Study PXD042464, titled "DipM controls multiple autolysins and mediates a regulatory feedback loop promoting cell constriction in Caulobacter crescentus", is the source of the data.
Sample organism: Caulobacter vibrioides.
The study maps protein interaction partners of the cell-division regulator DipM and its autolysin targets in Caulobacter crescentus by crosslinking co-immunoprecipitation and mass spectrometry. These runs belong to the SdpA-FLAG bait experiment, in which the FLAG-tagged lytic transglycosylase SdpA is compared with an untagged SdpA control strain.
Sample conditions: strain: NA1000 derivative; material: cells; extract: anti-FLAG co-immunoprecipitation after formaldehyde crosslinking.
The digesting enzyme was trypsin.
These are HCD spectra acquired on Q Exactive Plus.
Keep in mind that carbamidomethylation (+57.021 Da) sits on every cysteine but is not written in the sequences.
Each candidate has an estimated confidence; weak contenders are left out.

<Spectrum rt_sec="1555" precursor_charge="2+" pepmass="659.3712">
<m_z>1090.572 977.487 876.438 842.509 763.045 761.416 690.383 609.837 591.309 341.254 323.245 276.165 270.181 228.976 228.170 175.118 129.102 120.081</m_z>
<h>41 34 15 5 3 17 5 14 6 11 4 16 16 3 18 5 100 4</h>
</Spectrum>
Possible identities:
#1 VKLTDAVSVETR - 99%
Modified residues: none
Formula: C56H100N16O20
Precursor mass error: -1.6 ppm
Observed mass: 1316.728 Da
Peak assignments:
y(1): 175.118
y(2): 276.165
y(5): 591.309
y(6): 690.383
y(7): 761.416
y(8): 876.438
y(9): 977.487
y(10): 1090.572
y(11)++: 609.837
b(2): 228.170
b(3): 341.254
b(3)-H2O: 323.245